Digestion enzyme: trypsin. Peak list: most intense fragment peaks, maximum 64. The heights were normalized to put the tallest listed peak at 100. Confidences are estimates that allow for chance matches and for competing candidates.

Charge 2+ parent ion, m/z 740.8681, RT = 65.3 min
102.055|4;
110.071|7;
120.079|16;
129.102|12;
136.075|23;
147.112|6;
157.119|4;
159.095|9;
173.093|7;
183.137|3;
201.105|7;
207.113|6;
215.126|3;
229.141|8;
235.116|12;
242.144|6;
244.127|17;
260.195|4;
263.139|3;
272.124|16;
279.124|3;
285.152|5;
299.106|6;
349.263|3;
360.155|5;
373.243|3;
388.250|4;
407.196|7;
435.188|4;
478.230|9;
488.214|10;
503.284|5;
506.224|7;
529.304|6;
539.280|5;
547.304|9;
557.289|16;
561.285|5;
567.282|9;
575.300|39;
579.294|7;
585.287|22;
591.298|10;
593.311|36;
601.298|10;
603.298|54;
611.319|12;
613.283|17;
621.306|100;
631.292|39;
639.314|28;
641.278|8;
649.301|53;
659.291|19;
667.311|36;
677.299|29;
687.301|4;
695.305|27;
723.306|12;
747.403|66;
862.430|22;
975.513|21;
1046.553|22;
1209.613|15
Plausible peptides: {"N[+0.9840]GVYALDPFDQIK": 0.98}
Mods: deamidation on N1
Precursor error: -2.0 ppm
Cleavages seen: 8 of 12
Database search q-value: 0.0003
Observed mass: 1479.722 Da
Order not fixed by the main ion series: N1-V3, P8-F9, D10-Q11
Interpreted peaks:
ion	m/z
F immonium	120.079
y1-H2O	129.102
Y immonium	136.075
y1	147.112
a3	244.127
y2	260.195
b3	272.124
int. DPF	360.155
b4	435.188
a5	478.230
b5-H2O	488.214
y4	503.284
b5	506.224
b6-H2O	601.298
y6	747.403
y7	862.430
y8	975.513
y9	1046.553
y10	1209.613